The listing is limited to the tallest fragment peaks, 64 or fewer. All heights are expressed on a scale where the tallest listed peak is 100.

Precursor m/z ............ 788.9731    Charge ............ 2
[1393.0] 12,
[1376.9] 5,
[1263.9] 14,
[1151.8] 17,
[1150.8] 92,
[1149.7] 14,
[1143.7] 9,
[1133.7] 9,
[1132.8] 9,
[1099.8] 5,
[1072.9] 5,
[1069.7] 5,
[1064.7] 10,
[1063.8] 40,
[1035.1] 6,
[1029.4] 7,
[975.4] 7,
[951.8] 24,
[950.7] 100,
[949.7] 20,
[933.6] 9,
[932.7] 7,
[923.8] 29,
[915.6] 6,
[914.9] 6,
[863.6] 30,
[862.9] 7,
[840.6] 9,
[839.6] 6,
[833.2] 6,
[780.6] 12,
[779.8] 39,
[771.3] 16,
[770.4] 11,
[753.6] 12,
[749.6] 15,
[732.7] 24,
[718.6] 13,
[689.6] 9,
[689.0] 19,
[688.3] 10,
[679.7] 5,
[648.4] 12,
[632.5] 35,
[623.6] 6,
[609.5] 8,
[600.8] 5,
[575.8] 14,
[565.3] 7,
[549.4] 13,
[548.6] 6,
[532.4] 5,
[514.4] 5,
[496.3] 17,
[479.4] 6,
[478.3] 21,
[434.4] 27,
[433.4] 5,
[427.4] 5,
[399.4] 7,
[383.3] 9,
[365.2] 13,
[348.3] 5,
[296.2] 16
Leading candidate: ISLISISNTVDK(+8)IR(+10)
Posterior probability: 99%
Mods: a heavy SILAC label on K12 and a heavy SILAC label on R14; Formula: C56[13C]12H123N13[15N]6O22; Calculated mass: 1575.9315 Da; Precursor error: +0.1 ppm; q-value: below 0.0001; Protein match: Proline dipeptidase (NWMN_1434, A0A0H3KCW8); Residues: 111-124; Taxon: Staphylococcus aureus; Neutral mass: 1575.932 Da
What each peak is:
434.4  y3
549.4  y4
648.4  y5
749.6  y6
863.6  y7
950.7  y8
1063.8  y9
1150.8  y10
1263.9  y11
632.5  y11++
1376.9  y12
689.0  y12++
732.7  y13++
427.4  b4
514.4  b5
1143.7  b11
1393.0  b13
932.7  y8-H2O
933.6  y8-NH3
1132.8  y10-H2O
1133.7  y10-NH3
623.6  y11-H2O++
296.2  b3-H2O
609.5  b6-H2O
399.4  a4
779.8  precursor-H2O++
951.8  y8 isotope
1064.7  y9 isotope
1151.8  y10 isotope

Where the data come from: Source species: Staphylococcus aureus subsp. aureus str. Newman. Recorded for this sample: strain: Newman; material: cells; medium: chemically defined medium without methionine; treatment: methionine addition after methionine deprivation; dose: 10 mM methionine. Proteins were subjected to digestion with trypsin. Fragment masses are of low resolution, good to about 0.5 m/z.